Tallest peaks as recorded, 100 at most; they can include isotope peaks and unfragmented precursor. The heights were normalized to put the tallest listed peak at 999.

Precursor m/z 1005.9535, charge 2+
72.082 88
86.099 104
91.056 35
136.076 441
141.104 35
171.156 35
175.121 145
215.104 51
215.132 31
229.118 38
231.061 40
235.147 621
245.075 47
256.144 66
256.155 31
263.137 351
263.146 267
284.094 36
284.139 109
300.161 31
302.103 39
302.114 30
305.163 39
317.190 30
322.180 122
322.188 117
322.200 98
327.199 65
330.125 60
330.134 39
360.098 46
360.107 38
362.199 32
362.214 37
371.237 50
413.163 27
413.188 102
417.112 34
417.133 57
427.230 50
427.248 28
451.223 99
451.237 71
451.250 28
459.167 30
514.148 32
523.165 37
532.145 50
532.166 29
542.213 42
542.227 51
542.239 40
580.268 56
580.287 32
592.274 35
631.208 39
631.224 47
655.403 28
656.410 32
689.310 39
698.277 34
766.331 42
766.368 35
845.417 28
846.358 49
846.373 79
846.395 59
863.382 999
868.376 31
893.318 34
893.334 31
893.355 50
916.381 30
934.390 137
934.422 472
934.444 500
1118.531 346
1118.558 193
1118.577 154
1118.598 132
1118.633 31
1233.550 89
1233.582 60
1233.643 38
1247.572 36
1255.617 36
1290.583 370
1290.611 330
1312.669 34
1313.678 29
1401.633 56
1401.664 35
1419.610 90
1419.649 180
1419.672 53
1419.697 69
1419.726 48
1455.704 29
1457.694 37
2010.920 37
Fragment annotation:
- 175.12: y1 +R
- 322.19: y2 +F
- 451.22: y3 +E
- 580.27: y4 +E
- 934.44: y7 +APW
- 1118.56: y9 +LA
- 1233.58: y10 +D
- 1290.61: y11 +G
- 1419.65: y12 +E
- 263.14: b2 +YV
- 362.21: b3 +V
- 893.36: b8
- 305.16: y2-NH3
- 846.37: y6-NH3
- 1401.63: y12-H2O
- 235.15: a2
- 542.23: internal PWEE
- 72.08: imm. V
- 86.10: imm. L/I
- 136.08: imm. Y
Candidates:
- YVVDDEGDLAAPWEEFR - 0.99
Chemical formula: C91H127N21O31
Calculated monoisotopic mass: 2009.9007 Da
Precursor mass error: -4.1 ppm
Share of listed intensity explained: 37%
Cleavages seen: 11 of 16
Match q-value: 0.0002
Precursor neutral mass: 2009.892 Da
Order taken from the database: Y1-V2, L9-A10, A11-W13

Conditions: The sample was sourced from Streptomyces globisporus. Recorded for this sample: material: mycelium; setting: rhizosphere isolate of wild medicinal plants; medium: ISP-4 broth; time: 3 days growth; extract: intracellular proteins, tryptic digest. Enzyme used for proteolysis: trypsin. Instrument used: TripleTOF 5600.